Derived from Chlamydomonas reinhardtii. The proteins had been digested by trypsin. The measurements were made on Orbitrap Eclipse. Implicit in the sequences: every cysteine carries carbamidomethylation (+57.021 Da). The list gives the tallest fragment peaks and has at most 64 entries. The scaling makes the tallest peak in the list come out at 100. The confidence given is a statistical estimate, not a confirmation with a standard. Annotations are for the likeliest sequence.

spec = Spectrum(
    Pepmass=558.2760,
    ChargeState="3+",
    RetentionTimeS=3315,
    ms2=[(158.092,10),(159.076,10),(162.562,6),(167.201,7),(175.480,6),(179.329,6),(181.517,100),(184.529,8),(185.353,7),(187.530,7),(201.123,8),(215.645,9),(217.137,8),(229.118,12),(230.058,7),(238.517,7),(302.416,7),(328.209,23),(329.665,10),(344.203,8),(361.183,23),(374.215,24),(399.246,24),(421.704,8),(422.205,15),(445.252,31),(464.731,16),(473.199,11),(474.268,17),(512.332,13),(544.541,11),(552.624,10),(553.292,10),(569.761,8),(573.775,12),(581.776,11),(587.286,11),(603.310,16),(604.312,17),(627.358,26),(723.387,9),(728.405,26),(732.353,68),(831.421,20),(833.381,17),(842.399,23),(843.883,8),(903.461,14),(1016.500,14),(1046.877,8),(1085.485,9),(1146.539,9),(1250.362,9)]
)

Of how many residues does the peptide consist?
The peptide has 16 residues.

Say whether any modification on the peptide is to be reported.
The answer is no.

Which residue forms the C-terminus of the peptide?
Arginine (R)

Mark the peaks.
158.092 y_1-17, 159.076 b_2, 361.183 y_3, 473.199 b_5, 474.268 y_4, 603.310 y_5, 732.353 y_6, 831.421 y_7, 842.399 b_9, 1016.500 y_9

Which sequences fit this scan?
- TGEANLANAVEELGER	confident